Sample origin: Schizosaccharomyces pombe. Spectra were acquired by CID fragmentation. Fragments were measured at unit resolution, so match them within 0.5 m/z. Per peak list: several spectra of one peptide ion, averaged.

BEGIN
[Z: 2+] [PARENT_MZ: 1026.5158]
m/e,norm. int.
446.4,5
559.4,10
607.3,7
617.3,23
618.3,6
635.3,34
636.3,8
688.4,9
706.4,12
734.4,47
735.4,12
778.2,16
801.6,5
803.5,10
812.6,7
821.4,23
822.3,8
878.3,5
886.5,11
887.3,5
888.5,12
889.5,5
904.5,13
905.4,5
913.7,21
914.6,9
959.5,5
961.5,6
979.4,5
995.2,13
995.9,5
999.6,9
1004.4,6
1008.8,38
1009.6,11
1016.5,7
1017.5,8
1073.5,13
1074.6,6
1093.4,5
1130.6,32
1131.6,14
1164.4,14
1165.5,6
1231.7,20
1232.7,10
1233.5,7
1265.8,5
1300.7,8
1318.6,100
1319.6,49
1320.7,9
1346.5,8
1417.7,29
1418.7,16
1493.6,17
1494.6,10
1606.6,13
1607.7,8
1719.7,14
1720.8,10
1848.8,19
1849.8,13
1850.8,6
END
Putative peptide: E[Glu->pyro-Glu]DALSHVSTGGGASLELLEGK
Match probability: 99%
Mods: cyclisation to pyroglutamate on E1
Molecular formula: C87H142N24O33
Calculated monoisotopic mass: 2051.0171 Da
Backbone bonds with an ion: 16 of 20
From protein: Phosphoglycerate kinase (pgk1, O60101)
Position in protein: 383-403
Taxon: Schizosaccharomyces pombe
What each peak is:
| m/z | ion |
|---|---|
| 446.4 | y4 |
| 559.4 | y5 |
| 688.4 | y6 |
| 801.6 | y7 |
| 888.5 | y8 |
| 959.5 | y9 |
| 1016.5 | y10 |
| 1073.5 | y11 |
| 1130.6 | y12 |
| 1231.7 | y13 |
| 1318.6 | y14 |
| 1417.7 | y15 |
| 778.2 | y16++ |
| 913.7 | y19++ |
| 635.3 | b6 |
| 734.4 | b7 |
| 821.4 | b8 |
| 979.4 | b10 |
| 1093.4 | b12 |
| 1164.4 | b13 |
| 1493.6 | b16 |
| 1606.6 | b17 |
| 1719.7 | b18 |
| 1848.8 | b19 |
| 999.6 | y10-NH3 |
| 1300.7 | y14-H2O |
| 812.6 | y17-H2O++ |
| 617.3 | b6-H2O |
| 803.5 | b8-H2O |
| 961.5 | b10-H2O |
| 1346.5 | b15-H2O |
| 706.4 | a7 |
| 904.5 | b9-H2O or y19-H2O++ |
| 1017.5 | precursor-H2O++ |
| 618.3 | b6-H2O isotope |
| 636.3 | b6 isotope |
| 735.4 | b7 isotope |
| 822.3 | b8 isotope |
| 889.5 | y8 isotope |
| 1074.6 | y11 isotope |
| 1131.6 | y12 isotope |
| 1165.5 | b13 isotope |
| 1232.7 | y13 isotope |
| 1319.6 | y14 isotope |
| 1418.7 | y15 isotope |
| 1494.6 | b16 isotope |
| 1607.7 | b17 isotope |
| 1720.8 | b18 isotope |
| 1849.8 | b19 isotope |